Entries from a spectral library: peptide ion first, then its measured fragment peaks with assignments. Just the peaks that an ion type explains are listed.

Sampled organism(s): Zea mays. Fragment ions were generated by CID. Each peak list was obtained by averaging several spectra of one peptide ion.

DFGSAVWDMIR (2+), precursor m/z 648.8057
235.103=319 (a2)
263.097=129 (b2)
288.198=23 (y2)
302.107=30 (b3-H2O)
315.161=24 (internal-GSAV)
320.118=138 (b3)
379.155=31 (a4)
389.138=118 (b4-H2O)
407.149=90 (b4)
419.237=120 (y3)
450.190=35 (a5)
460.175=173 (b5-H2O)
478.186=132 (b5)
508.744=36 (y9-H2O^2)
534.262=256 (y4)
549.258=51 (a6)
559.242=56 (b6-H2O)
577.252=93 (b6)
639.792=49 (p-H2O^2)
703.316=29 (y5-NH3)
720.339=999 (y5)
763.330=28 (b7)
819.406=572 (y6)
890.443=463 (y7)
977.474=231 (y8)
1016.485=57 (y9-H2O)
1034.495=625 (y9)
Match probability: 99%

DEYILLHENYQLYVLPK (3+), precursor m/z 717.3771
244.162=405 (y2)
245.073=296 (b2)
357.241=233 (y3)
408.133=731 (b3)
619.371=554 (y5)
702.359=451 (y11^2)
732.454=571 (y6)
758.889=384 (y12^2)
815.442=799 (y13^2)
860.513=353 (y7)
871.985=854 (y14^2)
953.516=999 (y15^2)
1266.661=196 (y10)
Match probability: 99%

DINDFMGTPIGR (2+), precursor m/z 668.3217
201.120=250 (a2)
232.138=133 (y2)
343.156=142 (b3)
442.269=413 (y4)
458.179=257 (b4)
577.253=167 (a5)
600.338=999 (y6)
605.241=197 (b5)
731.373=962 (y7)
878.435=537 (y8)
894.365=142 (b8)
993.463=175 (y9)
1090.486=97 (y10-NH3)
1107.517=280 (y10)
Match probability: 99%